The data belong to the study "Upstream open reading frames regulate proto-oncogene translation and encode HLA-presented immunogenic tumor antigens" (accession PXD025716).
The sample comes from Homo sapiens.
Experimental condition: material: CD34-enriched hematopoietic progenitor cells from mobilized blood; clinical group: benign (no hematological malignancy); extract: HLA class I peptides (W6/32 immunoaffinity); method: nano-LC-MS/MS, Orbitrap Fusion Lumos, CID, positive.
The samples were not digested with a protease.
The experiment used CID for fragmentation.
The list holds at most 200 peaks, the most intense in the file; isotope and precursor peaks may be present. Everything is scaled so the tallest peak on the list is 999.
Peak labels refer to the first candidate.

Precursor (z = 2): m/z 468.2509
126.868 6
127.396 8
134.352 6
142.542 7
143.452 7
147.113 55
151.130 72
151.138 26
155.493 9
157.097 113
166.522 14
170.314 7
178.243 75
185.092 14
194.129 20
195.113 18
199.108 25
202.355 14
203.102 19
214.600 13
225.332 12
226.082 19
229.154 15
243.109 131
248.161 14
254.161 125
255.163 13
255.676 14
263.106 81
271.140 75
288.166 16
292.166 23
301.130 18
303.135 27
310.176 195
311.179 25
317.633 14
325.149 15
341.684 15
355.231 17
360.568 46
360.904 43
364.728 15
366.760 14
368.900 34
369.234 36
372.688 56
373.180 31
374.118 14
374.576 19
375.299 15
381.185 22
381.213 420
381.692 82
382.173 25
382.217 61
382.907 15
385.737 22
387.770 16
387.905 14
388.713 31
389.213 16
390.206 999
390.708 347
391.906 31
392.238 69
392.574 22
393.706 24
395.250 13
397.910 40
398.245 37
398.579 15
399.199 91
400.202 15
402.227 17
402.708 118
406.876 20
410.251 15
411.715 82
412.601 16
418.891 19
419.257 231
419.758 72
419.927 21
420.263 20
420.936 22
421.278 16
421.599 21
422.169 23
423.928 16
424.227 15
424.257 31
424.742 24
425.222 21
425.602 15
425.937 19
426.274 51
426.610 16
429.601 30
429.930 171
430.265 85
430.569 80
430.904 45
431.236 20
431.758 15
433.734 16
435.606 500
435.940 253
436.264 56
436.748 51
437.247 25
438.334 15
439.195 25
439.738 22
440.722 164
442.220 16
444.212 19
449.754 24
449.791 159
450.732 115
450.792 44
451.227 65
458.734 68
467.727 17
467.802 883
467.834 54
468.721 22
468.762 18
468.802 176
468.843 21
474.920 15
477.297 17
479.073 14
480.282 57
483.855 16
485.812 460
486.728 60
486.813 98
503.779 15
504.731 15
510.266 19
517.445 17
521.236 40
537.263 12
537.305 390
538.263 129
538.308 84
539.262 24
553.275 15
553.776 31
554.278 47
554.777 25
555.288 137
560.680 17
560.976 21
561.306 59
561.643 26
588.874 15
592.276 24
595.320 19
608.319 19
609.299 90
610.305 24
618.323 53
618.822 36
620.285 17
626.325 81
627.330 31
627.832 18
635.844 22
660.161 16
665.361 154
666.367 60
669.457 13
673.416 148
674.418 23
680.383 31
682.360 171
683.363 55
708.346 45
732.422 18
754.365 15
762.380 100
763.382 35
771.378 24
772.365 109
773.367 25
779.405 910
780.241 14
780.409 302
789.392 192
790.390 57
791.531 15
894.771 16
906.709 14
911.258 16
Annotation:
  147.11 y1
  310.18 y2
  381.21 y3
  480.28 y4
  537.31 y5
  665.36 y6
  779.41 y7
  390.21 y7^2
  439.74 y8^2
  157.10 b2
  271.14 b3
  399.20 b4
  555.29 b6
  626.33 b7
  789.39 b8
  292.17 y2-H2O
  762.38 y7-NH3
  381.69 y7-NH3^2
  381.19 b4-H2O
  382.17 b4-NH3
  439.20 b5-NH3
  538.26 b6-NH3
  608.32 b7-H2O
  609.30 b7-NH3
  771.38 b8-H2O
  772.37 b8-NH3
  243.11 internal NQ
  311.18 y2 M+1
  382.22 y3 M+1
  390.71 y7^2 M+1
  400.20 b4 M+1
  538.31 y5 M+1
  539.26 b6-NH3 M+1
  610.31 b7-NH3 M+1
  627.33 b7 M+1
  666.37 y6 M+1
  763.38 y7-NH3 M+1
  773.37 b8-NH3 M+1
  780.41 y7 M+1
  790.39 b8 M+1
Likeliest peptide: GVNQGVAYK (confident)
Share of listed intensity explained: 44%
Bond coverage: 8 of 8
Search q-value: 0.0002
Source protein: Set1/Ash2 histone methyltransferase complex subunit ASH2 (ASH2L, Q9UBL3)